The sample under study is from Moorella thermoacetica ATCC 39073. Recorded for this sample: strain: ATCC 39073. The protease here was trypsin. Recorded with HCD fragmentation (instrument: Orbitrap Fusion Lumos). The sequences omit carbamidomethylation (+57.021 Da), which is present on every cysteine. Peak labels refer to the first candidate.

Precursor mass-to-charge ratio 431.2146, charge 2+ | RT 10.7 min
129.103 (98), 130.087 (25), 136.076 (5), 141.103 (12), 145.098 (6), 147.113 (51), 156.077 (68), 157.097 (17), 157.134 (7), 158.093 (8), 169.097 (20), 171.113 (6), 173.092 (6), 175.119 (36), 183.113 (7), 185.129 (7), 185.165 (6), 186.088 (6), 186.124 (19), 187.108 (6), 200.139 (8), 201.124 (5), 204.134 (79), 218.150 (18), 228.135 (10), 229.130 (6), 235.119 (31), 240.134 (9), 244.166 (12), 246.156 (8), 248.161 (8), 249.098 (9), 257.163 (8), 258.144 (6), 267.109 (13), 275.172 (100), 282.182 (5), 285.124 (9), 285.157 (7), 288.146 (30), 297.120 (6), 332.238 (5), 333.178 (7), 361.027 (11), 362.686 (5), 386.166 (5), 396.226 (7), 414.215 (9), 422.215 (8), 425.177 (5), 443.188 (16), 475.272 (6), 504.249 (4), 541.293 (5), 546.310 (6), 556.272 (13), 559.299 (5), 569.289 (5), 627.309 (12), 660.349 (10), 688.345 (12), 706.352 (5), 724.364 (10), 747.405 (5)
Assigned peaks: {"156.077": "y1 +H", "386.166": "y3 +TE", "443.188": "y4 +G", "556.272": "y5 +I", "627.309": "y6 +A", "724.364": "y7 +P", "362.686": "y7(2+)", "235.119": "b2 +HP", "706.352": "b7", "267.109": "y2-H2O", "425.177": "y4-H2O", "288.146": "b3-H2O", "559.299": "b6-H2O", "688.345": "b7-H2O", "282.182": "PAI internal"}
Candidate peptides: {"HPAIGTEH": 0.99}
Formula: C37H56N12O12 | Monoisotopic mass: 860.4141 Da | Intensity explained: 24% | Cleavages seen: 6 of 7 | Cleavage: one end was not made by the enzyme | Stretches of unproven order: T6-E7